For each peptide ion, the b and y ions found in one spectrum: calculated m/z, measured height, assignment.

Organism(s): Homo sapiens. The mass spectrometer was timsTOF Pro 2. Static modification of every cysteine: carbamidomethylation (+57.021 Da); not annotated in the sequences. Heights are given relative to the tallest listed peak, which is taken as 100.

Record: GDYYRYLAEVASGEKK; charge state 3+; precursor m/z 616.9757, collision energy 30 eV
	274.66 9% [y5++]
	275.21 7% [y2+]
	310.17 8% [y6++]
	328.15 8% [b5++]
	336.12 7% [b3+]
	359.71 22% [y7++]
	404.25 3% [y3+]
	409.68 7% [b6++]
	424.23 14% [y8++]
	459.75 11% [y9++]
	461.27 16% [y4+]
	466.22 20% [b7++]
	499.18 4% [b4+]
	501.74 29% [b8++]
	516.29 4% [y10++]
	548.30 53% [y5+]
	566.26 27% [b9++]
	597.82 2% [y11++]
	615.79 35% [b10++]
	619.34 100% [y6+]
	651.31 5% [b11++]
	655.28 12% [b5+]
	675.87 11% [y12++]
	694.83 3% [b12++]
	718.41 42% [y7+]
	723.34 2% [b13++]
	757.40 11% [y13++]
	787.86 3% [b14++]
	818.35 20% [b6+]
	838.94 15% [y14++]
	847.45 29% [y8+]
	896.45 4% [y15++]
	918.49 28% [y9+]
	931.43 20% [b7+]
	1002.47 33% [b8+]
	1031.57 2% [y10+]
	1131.51 35% [b9+]
	1194.64 1% [y11+]
	1230.58 4% [b10+]
	1301.62 3% [b11+]
	1388.65 3% [b12+]

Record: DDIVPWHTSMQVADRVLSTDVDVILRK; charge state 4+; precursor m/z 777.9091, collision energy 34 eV
	303.21 24% [y2+]
	344.15 100% [b3+]
	416.30 12% [y3+]
	421.78 28% [y7++]
	432.21 32% [b7++]
	443.21 99% [b4+]
	479.29 36% [y8++]
	529.38 46% [y4+]
	540.27 14% [b5+]
	628.45 23% [y5+]
	705.33 35% [b12++]
	726.35 31% [b6+]
	743.48 16% [y6+]
	757.46 61% [y13++]
	842.55 22% [y7+]
	850.49 40% [y15++]
	863.40 28% [b7+]
	900.02 24% [y16++]
	957.57 24% [y8+]
	964.05 26% [y17++]
	964.45 16% [b8+]
	982.49 56% [b17++]
	1026.00 21% [b18++]
	1058.62 3% [y9+]
	1123.61 32% [y20++]
	1134.04 51% [b20++]
	1145.65 24% [y10+]
	1182.52 13% [b10+]
	1183.58 22% [b21++]
	1192.14 45% [y21++]
	1241.09 24% [b22++]
	1290.62 49% [b23++]
	1310.58 30% [b11+]
	1480.69 8% [b13+]

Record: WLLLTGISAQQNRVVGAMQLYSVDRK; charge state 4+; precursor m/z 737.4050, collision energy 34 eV
	300.17 20% [b2+]
	303.21 7% [y2+]
	384.21 46% [y6++]
	413.25 100% [b3+]
	418.24 30% [y3+]
	440.75 39% [y7++]
	504.78 31% [y8++]
	517.31 30% [y4+]
	526.34 23% [b4+]
	570.30 34% [y9++]
	604.34 66% [y5+]
	627.39 20% [b5+]
	683.86 36% [y12++]
	733.40 40% [y13++]
	767.40 39% [y6+]
	797.49 18% [b7+]
	811.45 15% [y14++]
	840.48 12% [b15++]
	868.47 27% [y15++]
	868.99 24% [b16++]
	880.49 29% [y7+]
	932.50 30% [y16++]
	996.53 22% [y17++]
	1008.55 17% [y8+]
	1032.04 38% [y18++]
	1034.06 38% [b19++]
	1075.56 30% [y19++]
	1132.10 34% [y20++]
	1139.59 16% [y9+]
	1160.61 24% [y21++]
	1210.62 15% [y10+]
	1211.14 87% [y22++]
	1211.68 23% [b11+]
	1265.19 13% [b23++]
	1267.65 11% [y11+]
	1267.68 28% [y23++]

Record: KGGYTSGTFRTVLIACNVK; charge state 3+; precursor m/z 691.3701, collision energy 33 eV
	243.15 57% [b3+]
	246.18 40% [y2+]
	406.21 37% [b4+]
	507.26 46% [b5+]
	520.25 31% [y4+]
	528.27 62% [b10++]
	591.29 45% [y5+]
	628.33 30% [b12++]
	651.31 32% [b7+]
	684.87 91% [b13++]
	704.38 31% [y6+]
	739.91 46% [y13++]
	741.41 43% [b14++]
	752.36 35% [b8+]
	776.93 80% [b15++]
	783.43 52% [y14++]
	817.46 36% [y7+]
	833.95 33% [y15++]
	856.94 66% [b16++]
	899.43 24% [b9+]
	913.96 100% [b17++]
	915.48 44% [y16++]
	943.99 56% [y17++]
	963.50 48% [b18++]
	972.50 20% [y18++]
	1017.58 22% [y9+]
	1055.53 18% [b10+]
	1320.75 7% [y11+]
	1481.81 30% [b14+]

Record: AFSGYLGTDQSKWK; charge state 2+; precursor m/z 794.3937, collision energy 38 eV
	219.11 50% [b2+]
	306.14 43% [b3+]
	333.19 42% [y2+]
	363.17 52% [b4+]
	461.29 7% [y3+]
	526.23 81% [b5+]
	548.32 36% [y4+]
	639.31 26% [b6+]
	676.38 34% [y5+]
	696.34 19% [b7+]
	791.40 34% [y6+]
	797.38 18% [b8+]
	892.45 26% [y7+]
	912.41 31% [b9+]
	949.47 96% [y8+]
	1040.47 14% [b10+]
	1062.56 100% [y9+]
	1127.50 28% [b11+]
	1225.62 20% [y10+]
	1255.60 35% [b12+]
	1282.64 31% [y11+]
	1369.67 31% [y12+]

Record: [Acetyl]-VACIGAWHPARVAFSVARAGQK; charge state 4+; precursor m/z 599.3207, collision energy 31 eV
	365.22 60% [y7++]
	559.33 22% [y5+]
	630.37 24% [y6+]
	645.38 99% [y12++]
	729.42 85% [y14++]
	729.44 33% [y7+]
	797.95 100% [y15++]
	890.99 52% [y16++]
	926.51 58% [y17++]
	955.02 56% [y18++]
	963.54 9% [y9+]
	1011.56 38% [y19++]
	1034.49 21% [b9+]
	1034.57 35% [y10+]

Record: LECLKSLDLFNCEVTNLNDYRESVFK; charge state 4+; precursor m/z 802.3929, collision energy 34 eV
	403.16 34% [b3+]
	422.73 39% [b7++]
	480.25 31% [b8++]
	516.25 17% [b4+]
	522.26 40% [y8++]
	536.79 44% [b9++]
	610.32 28% [b10++]
	635.82 18% [y10++]
	644.34 20% [b5+]
	667.34 49% [b11++]
	692.85 20% [y11++]
	731.38 6% [b6+]
	743.37 89% [y12++]
	747.36 23% [b12++]
	792.90 71% [y13++]
	811.88 50% [b13++]
	844.46 23% [b7+]
	857.43 100% [y14++]
	861.42 23% [b14++]
	911.94 21% [b15++]
	928.49 19% [y7+]
	937.44 44% [y15++]
	959.49 25% [b8+]
	968.96 39% [b16++]
	994.46 78% [y16++]
	1068.00 29% [y17++]
	1072.57 52% [b9+]
	1219.64 53% [b10+]
	1282.11 19% [y21++]
	1384.69 14% [y11+]
	1485.73 22% [y12+]

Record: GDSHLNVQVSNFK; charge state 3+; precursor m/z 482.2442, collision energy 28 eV
	294.18 28% [y2+]
	362.17 2% [b7++]
	408.22 18% [y3+]
	495.26 100% [y4+]
	510.23 34% [b5+]
	519.25 12% [b10++]
	576.28 31% [b11++]
	593.32 24% [y10++]
	594.32 64% [y5+]
	624.27 71% [b6+]
	722.38 16% [y6+]
	723.34 21% [b7+]
	821.45 16% [y7+]
	851.40 28% [b8+]
	935.49 16% [y8+]

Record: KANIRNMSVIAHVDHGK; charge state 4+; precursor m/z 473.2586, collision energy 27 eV
	292.19 35% [b5++]
	341.19 36% [y3+]
	346.68 19% [y6++]
	349.21 26% [b6++]
	414.73 50% [b7++]
	427.27 38% [b4+]
	438.74 21% [y8++]
	456.22 43% [y4+]
	458.25 5% [b8++]
	507.78 100% [b9++]
	531.79 28% [y10++]
	555.29 82% [y5+]
	564.32 19% [b10++]
	583.37 2% [b5+]
	597.31 20% [y11++]
	599.84 49% [b11++]
	654.33 27% [y12++]
	668.37 18% [b12++]
	692.35 35% [y6+]
	763.38 44% [y7+]
	775.42 29% [b14++]
	788.92 5% [y14++]
	828.45 15% [b7+]
	872.46 11% [b16++]
	876.47 15% [y8+]
	915.48 33% [b8+]
	975.54 14% [y9+]
	1014.55 16% [b9+]
	1062.57 12% [y10+]
	1198.67 5% [b11+]

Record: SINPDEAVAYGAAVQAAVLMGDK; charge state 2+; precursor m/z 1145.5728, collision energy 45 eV
	727.33 68% [b7+]
	733.39 46% [y7+]
	826.39 68% [b8+]
	897.43 41% [b9+]
	932.49 100% [y9+]
	1031.56 53% [y10+]
	1230.65 21% [y13+]
	1393.71 53% [y14+]
	1464.75 58% [y15+]
	1563.82 50% [y16+]